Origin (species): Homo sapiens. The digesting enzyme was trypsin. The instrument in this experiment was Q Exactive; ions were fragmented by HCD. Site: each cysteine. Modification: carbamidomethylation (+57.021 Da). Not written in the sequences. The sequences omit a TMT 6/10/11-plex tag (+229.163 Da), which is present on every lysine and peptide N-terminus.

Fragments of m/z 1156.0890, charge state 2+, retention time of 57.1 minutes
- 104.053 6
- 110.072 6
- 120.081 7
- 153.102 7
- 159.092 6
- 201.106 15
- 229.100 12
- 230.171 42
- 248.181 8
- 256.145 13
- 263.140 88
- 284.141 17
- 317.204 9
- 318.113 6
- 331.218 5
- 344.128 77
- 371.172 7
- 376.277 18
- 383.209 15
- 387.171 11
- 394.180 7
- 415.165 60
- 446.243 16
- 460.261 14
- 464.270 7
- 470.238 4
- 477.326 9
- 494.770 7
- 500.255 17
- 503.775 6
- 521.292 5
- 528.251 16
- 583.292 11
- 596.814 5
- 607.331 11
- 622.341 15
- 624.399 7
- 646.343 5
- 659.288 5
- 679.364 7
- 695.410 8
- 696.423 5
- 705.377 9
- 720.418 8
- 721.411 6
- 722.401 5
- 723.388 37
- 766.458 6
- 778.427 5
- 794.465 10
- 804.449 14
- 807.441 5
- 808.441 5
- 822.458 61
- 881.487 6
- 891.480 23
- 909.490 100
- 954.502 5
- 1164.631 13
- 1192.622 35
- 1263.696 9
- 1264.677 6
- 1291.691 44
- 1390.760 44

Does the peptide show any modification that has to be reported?
The answer is no.

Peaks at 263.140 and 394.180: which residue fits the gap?
The gap is 131.040, which matches methionine (M), residue mass 131.040.

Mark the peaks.
263.140 y2 +PF; 394.180 y3 +M; 317.204 b1 +S; 464.270 b2 +F; 521.292 b3 +G; 622.341 b4 +T; 723.388 b5 +T; 822.458 b6 +V; 909.490 b7 +S; 1192.622 b9 +PW; 1291.691 b10 +V; 1390.760 b11 +V; 705.377 b5-18; 804.449 b6-18; 891.480 b7-18; 794.465 a6; 1164.631 a9; 1263.696 a10; 201.106 internal-PM-28; 229.100 internal-PM; 256.145 internal-PW-28; 284.141 internal-PW; 318.113 internal-MDA; 344.128 internal-PMD; 371.172 internal-SPW; 383.209 internal-PWV; 415.165 internal-PMDA; 470.238 internal-VSPW; 528.251 internal-PMDAL; 659.288 internal-PMDALM; 104.053 M immonium; 120.081 F immonium; 159.092 W immonium; 230.171 tag ion

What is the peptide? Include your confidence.
SFGTTVSPWVVPMDALMPF
Estimated confidence: 0.99

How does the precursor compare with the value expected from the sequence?
Theory gives m/z 1156.0888; the error is then +0.1 ppm.